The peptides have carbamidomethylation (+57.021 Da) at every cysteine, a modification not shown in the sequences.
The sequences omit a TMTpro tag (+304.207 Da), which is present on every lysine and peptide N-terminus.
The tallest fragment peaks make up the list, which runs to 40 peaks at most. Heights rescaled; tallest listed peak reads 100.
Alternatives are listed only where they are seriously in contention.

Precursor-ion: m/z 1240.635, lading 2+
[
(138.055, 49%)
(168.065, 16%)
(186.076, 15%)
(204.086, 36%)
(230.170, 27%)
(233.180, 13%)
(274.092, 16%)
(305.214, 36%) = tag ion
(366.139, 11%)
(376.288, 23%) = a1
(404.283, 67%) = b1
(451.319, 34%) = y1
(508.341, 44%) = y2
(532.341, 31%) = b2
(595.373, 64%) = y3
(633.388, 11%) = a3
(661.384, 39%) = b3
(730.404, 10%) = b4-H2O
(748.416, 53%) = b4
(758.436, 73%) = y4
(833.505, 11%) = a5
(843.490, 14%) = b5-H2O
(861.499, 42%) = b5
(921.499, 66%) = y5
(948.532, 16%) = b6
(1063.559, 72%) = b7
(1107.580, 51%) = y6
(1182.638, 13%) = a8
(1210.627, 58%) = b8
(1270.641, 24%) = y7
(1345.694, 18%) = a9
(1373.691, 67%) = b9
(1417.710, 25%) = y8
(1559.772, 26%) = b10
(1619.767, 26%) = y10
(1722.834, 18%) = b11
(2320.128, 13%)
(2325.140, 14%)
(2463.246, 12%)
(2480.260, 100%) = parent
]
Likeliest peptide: VQESISDFYWYYSGK
Match probability: 0.99
Modified residues: only the fixed ones; Intensity explained: 84%; Protein match: Ryanodine receptor 2 (Ryr2, B0LPN4); Location: 3869-3883; Organism: Rattus norvegicus; Neutral mass: 2479.255 Da; Stretches of unproven order: none

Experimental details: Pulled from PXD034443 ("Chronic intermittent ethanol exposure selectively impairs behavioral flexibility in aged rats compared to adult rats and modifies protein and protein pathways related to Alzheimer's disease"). Origin (species): Rattus norvegicus. The proteins had been digested by trypsin. Acquisition instrument: Q Exactive HF.